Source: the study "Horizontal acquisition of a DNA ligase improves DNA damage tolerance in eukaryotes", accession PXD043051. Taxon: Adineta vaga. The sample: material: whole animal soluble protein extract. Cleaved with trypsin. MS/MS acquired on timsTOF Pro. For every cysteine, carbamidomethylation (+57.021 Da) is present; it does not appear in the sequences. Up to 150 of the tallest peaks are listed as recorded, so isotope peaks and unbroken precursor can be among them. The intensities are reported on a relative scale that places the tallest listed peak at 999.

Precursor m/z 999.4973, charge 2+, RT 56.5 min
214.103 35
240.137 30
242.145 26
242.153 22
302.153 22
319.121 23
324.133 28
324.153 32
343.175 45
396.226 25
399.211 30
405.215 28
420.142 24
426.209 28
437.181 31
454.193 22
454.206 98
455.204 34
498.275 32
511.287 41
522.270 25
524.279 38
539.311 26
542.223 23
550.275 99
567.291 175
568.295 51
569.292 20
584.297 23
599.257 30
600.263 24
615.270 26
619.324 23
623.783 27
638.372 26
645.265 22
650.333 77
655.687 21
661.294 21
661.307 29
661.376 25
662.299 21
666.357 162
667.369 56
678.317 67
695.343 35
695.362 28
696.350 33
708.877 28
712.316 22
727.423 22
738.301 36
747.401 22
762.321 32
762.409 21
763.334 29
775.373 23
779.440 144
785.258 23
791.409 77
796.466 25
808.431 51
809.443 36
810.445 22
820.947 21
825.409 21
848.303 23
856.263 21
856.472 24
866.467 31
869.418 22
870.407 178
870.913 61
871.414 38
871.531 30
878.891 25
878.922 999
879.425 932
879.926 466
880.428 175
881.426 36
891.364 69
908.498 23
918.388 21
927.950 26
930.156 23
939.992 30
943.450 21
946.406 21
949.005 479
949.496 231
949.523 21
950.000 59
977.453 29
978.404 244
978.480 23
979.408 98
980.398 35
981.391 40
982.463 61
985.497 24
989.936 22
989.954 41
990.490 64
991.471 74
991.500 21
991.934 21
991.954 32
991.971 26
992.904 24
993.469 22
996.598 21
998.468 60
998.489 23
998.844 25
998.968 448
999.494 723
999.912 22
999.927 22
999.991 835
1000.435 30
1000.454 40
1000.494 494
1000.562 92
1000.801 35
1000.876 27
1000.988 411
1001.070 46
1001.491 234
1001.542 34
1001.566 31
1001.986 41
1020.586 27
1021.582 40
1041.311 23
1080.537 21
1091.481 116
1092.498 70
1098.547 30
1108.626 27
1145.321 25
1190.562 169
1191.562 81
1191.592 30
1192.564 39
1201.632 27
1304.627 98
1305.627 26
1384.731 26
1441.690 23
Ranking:
- LQPNNQIVLTEYYSCR, strong, 90%
PTMs: only the fixed ones
Monoisotopic mass: 1996.9677 Da
Cleavages seen: 6 of 15
Measured neutral mass: 1996.980 Da
Fragment matches: y7+ at 978.404 | y8+ at 1091.481 | y9+ at 1190.562 | y14++ at 878.922 | b2+ at 242.153 | b5+ at 567.291 | b6+ at 695.343 | b7+ at 808.431 | b9+ at 1020.586 | y14-NH3++ at 870.407 | b6-NH3+ at 678.317 | b7-NH3+ at 791.409 | precursor-H2O++ at 990.490 | precursor++ at 999.494 | internal-QPNN at 454.206 | internal-PNNQIV at 666.357 | b5+ M+1 at 568.295 | y14-NH3++ M+1 at 870.913 | y14-NH3++ M+2 at 871.414 | y14++ M+1 at 879.425 | y14++ M+2 at 879.926 | y14++ M+3 at 880.428 | y7+ M+1 at 979.408 | precursor++ M+1 at 999.991 | precursor++ M+2 at 1000.494 | y9+ M+1 at 1191.562 | y9+ M+2 at 1192.564